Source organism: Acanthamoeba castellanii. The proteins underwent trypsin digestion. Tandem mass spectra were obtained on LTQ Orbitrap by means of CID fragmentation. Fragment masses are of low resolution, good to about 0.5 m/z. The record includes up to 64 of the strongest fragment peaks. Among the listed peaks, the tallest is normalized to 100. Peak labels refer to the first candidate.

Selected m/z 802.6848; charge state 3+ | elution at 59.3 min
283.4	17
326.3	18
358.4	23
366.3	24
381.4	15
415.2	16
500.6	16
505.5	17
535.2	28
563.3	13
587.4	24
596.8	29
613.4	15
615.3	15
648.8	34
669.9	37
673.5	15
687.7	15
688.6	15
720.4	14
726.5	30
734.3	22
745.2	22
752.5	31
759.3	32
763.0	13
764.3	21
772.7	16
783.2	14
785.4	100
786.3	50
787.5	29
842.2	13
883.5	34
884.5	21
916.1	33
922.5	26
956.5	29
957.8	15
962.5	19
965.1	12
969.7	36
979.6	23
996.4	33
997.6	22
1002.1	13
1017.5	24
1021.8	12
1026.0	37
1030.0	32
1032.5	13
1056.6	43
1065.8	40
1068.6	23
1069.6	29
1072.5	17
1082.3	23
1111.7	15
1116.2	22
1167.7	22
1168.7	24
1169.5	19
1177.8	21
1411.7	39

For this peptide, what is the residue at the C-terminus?
That is lysine (K).

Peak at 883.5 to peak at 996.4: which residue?
The spacing of 112.9 matches leucine or isoleucine (L/I), whose residue mass is 113.1.

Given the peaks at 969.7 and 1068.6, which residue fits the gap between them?
For a gap of 98.9, the match is valine (V), with residue mass 99.1.

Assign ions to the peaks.
358.4 y3, 505.5 y4, 752.5 y6, 883.5 y7, 996.4 y8, 1111.7 y9, 669.9 y12^2+, 965.1 y17^2+, 969.7 b8, 1068.6 b9, 1167.7 b10, 1082.3 b19^2+, 979.6 y8-NH3, 884.5 y7 M+1, 997.6 y8 M+1

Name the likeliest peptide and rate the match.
{"NYAENDDFVVGADIMSC[Carbamidomethyl]FNPK": "99%"}

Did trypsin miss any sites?
Zero.

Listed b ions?
b8, b9, b10 and b19.